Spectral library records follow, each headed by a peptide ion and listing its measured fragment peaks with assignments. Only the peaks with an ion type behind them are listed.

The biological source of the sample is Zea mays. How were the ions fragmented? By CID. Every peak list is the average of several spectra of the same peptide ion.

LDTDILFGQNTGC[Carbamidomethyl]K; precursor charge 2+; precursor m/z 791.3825
m/z=911.391, I=100 = y8
m/z=764.324, I=93 = y7
m/z=1024.474, I=64 = y9
m/z=558.267, I=54 = b5
m/z=445.185, I=50 = b4
m/z=1003.506, I=48 = b9
m/z=671.350, I=31 = b6
m/z=530.273, I=24 = a5
m/z=782.369, I=20 = precursor-H2O 2+
m/z=818.420, I=18 = b7
m/z=579.247, I=17 = y5
m/z=707.304, I=15 = y6
m/z=427.173, I=12 = b4-H2O
m/z=364.161, I=11 = y3
m/z=531.269, I=10 = a5 13C
m/z=1137.561, I=10 = y10
m/z=643.357, I=9 = a6
m/z=330.158, I=9 = b3
m/z=443.241, I=9 = TDIL internal
m/z=653.338, I=8 = b6-H2O
Assignment confidence: 0.99

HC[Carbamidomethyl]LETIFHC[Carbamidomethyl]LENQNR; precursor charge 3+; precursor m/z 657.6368
m/z=933.407, I=100 = y7
m/z=773.379, I=65 = y6
m/z=917.410, I=62 = y14 2+
m/z=660.296, I=50 = y5
m/z=837.396, I=48 = y13 2+
m/z=535.735, I=47 = y8 2+
m/z=651.952, I=30 = precursor-NH3 3+
m/z=600.252, I=28 = b9 2+ 13C
m/z=519.738, I=27 = b8 2+
m/z=716.334, I=24 = y11 2+
m/z=609.269, I=23 = y9 2+
m/z=298.095, I=23 = b2
m/z=599.754, I=22 = b9 2+
m/z=1070.461, I=22 = y8
m/z=736.332, I=21 = b6-H2O
m/z=754.344, I=20 = b6
m/z=720.815, I=20 = b11 2+
m/z=641.258, I=18 = b5
m/z=531.255, I=17 = y4
Assignment confidence: 0.99

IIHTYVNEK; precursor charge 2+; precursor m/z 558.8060
m/z=445.715, I=100 = y7 2+
m/z=890.426, I=93 = y7
m/z=753.365, I=91 = y6
m/z=652.317, I=50 = y5
m/z=489.257, I=35 = y4
m/z=437.211, I=29 = y7-NH3 2+
m/z=364.228, I=29 = b3
m/z=502.253, I=25 = y8 2+
m/z=872.417, I=24 = y7-H2O
m/z=436.709, I=20 = y7-H2O 2+
m/z=873.404, I=17 = y7-NH3
m/z=501.235, I=15 = HTYV internal
m/z=465.276, I=13 = b4
m/z=610.328, I=13 = b5-H2O
m/z=628.343, I=13 = b5
m/z=727.400, I=10 = b6
m/z=390.187, I=10 = y3
m/z=239.110, I=9 = HT internal
m/z=276.150, I=8 = y2
m/z=478.221, I=8 = TYVN internal
m/z=709.391, I=8 = b6-H2O
m/z=735.361, I=8 = y6-H2O
m/z=402.167, I=7 = HTY internal
m/z=600.347, I=7 = a5
m/z=549.790, I=7 = precursor-H2O 2+
m/z=970.500, I=7 = b8
m/z=841.448, I=6 = b7
m/z=1003.512, I=6 = y8
m/z=1004.529, I=5 = y8 13C
m/z=373.165, I=4 = y3-NH3
m/z=227.170, I=4 = b2
m/z=244.085, I=4 = NE internal
m/z=842.440, I=4 = b7 13C
m/z=493.251, I=4 = y8-H2O 2+
m/z=466.271, I=4 = b4 13C
m/z=635.299, I=4 = y5-NH3
Assignment confidence: 0.99

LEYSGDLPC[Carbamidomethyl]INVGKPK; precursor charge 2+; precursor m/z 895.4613
m/z=1012.548, I=100 = y9
m/z=665.269, I=44 = b6
m/z=778.352, I=43 = b7
m/z=774.387, I=40 = y14 2+
m/z=642.386, I=27 = y6
m/z=750.355, I=21 = a7
m/z=692.857, I=19 = y13 2+
m/z=886.946, I=16 = precursor-H2O 2+ 13C
m/z=423.145, I=15 = YSGD internal
m/z=839.409, I=15 = y15 2+ 13C
m/z=1125.632, I=12 = y10
m/z=429.274, I=12 = y4
m/z=838.905, I=12 = y15 2+
m/z=528.347, I=12 = y5
m/z=760.335, I=12 = b7-H2O
m/z=406.190, I=11 = b3
m/z=886.443, I=10 = precursor-H2O 2+
m/z=1297.686, I=10 = y12
m/z=584.279, I=9 = PC[Carbamidomethyl]INV internal
m/z=647.255, I=9 = b6-H2O
m/z=1547.761, I=5 = y14
m/z=1148.514, I=5 = b10
Assignment confidence: 0.99